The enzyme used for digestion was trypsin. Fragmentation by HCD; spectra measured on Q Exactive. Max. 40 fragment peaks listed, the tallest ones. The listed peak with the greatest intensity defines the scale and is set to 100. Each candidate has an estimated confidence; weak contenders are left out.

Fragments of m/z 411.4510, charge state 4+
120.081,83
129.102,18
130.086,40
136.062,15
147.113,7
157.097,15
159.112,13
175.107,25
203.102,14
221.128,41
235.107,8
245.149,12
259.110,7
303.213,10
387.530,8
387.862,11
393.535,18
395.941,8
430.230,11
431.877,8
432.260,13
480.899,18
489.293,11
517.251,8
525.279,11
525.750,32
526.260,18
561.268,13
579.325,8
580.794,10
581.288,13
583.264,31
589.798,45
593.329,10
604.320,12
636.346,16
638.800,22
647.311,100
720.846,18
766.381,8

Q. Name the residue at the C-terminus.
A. Lysine, symbol K.

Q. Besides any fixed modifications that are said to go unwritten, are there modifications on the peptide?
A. No, none.

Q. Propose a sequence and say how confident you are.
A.
  TTFDEREQGFERK (confidence 0.99)

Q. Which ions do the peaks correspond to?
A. 120.081 is Imm-F | 129.102 is y(1)-H2O | 130.086 is y(1)-NH3 | 147.113 is y(1) | 175.107 is a(2) | 203.102 is b(2) | 303.213 is y(2) | 393.535 is y(9)(3+) | 431.877 is y(10)(3+) | 432.260 is y(3) | 480.899 is y(11)(3+) | 525.279 is y(8)(2+) | 579.325 is y(4) | 580.794 is y(9)-H2O(2+) | 581.288 is y(9)-NH3(2+) | 589.798 is y(9)(2+) | 636.346 is y(5) | 638.800 is y(10)-NH3(2+) | 647.311 is y(10)(2+) | 720.846 is y(11)(2+)

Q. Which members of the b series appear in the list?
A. b2.